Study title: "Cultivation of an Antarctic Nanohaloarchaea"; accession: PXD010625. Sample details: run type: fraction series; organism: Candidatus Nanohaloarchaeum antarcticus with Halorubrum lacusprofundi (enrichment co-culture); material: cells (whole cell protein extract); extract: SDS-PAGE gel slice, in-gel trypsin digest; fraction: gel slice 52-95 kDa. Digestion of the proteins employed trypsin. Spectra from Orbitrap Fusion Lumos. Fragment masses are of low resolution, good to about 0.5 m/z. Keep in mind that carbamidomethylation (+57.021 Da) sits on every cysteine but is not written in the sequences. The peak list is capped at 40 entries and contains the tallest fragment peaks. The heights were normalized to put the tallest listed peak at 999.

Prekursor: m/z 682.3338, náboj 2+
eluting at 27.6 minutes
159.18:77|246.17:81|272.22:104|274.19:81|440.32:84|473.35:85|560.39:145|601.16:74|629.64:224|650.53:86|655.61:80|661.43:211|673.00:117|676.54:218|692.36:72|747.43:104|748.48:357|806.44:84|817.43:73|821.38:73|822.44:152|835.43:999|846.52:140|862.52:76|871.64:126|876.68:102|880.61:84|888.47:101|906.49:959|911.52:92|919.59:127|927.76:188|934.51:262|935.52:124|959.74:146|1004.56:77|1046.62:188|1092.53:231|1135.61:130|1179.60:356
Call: ALSWASSTSSNPR (confidence 0.99)
Modified residues: none
Chemical formula: C57H90N18O21
Precursor mass error: +0.2 ppm
Bonds covered: 7 of 12
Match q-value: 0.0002
Precursor neutral mass: 1362.653 Da
Residues whose order the peaks leave open: A1-L2, S3-W4, S10-R13
Peaks accounted for: 159.18 [Imm-W]; 272.22 [b3 or y2]; 440.32 [b4-H2O]; 473.35 [y4]; 560.39 [y5]; 661.43 [y6]; 748.48 [y7]; 817.43 [y8-H2O]; 835.43 [y8]; 888.47 [y9-H2O]; 906.49 [y9]; 1092.53 [y10 or b11]; 1179.60 [y11]